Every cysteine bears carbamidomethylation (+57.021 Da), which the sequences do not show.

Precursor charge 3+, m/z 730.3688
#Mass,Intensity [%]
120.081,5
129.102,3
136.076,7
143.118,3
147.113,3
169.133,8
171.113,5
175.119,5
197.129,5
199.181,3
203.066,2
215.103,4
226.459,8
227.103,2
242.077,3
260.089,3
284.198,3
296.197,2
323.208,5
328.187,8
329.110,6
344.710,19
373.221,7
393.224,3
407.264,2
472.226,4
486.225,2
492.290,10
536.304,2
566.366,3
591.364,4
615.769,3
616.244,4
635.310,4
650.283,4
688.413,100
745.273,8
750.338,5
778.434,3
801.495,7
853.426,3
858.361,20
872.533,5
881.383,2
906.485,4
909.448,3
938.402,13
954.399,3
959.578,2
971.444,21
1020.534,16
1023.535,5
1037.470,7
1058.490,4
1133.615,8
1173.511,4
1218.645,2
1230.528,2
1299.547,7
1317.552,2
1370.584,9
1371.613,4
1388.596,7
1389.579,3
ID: DSEHFELISDGSAIPVVAFR (confidence 0.99)
Molecular formula: C98H149N25O32
Share of listed intensity explained: 66%
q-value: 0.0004
Observed mass: 2188.085 Da
Fragment matches: y1 at 175.119, y3 at 393.224, y4 at 492.290, y5 at 591.364, y6 at 688.413, y6^2 at 344.710, y7 at 801.495, y8 at 872.533, y9 at 959.578, y12 at 1218.645, b2 at 203.066, b5 at 616.244, b6 at 745.273, b7 at 858.361, b8 at 971.444, b8^2 at 486.225, b9 at 1058.490, b10 at 1173.511, b11 at 1230.528, b11^2 at 615.769, b12 at 1317.552, b13 at 1388.596, y15-18^2 at 778.434, b12-18 at 1299.547, b12-18^2 at 650.283, b13-18 at 1370.584, internal VA-28 at 143.118, internal PV-28 at 169.133, internal VA at 171.113, internal PV at 197.129, internal SDG-18 at 242.077, internal SDG at 260.089, internal PVV at 296.197, immonium F at 120.081

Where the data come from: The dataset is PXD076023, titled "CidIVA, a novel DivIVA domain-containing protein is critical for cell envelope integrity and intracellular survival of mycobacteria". Sample conditions: organism: Mycobacterium smegmatis; material: cell lysate immunoprecipitate; treatment: anti-FLAG pull-down; time: 12 h growth. Digestion: trypsin. MS instrument: orbitrap | fragmentation: HCD.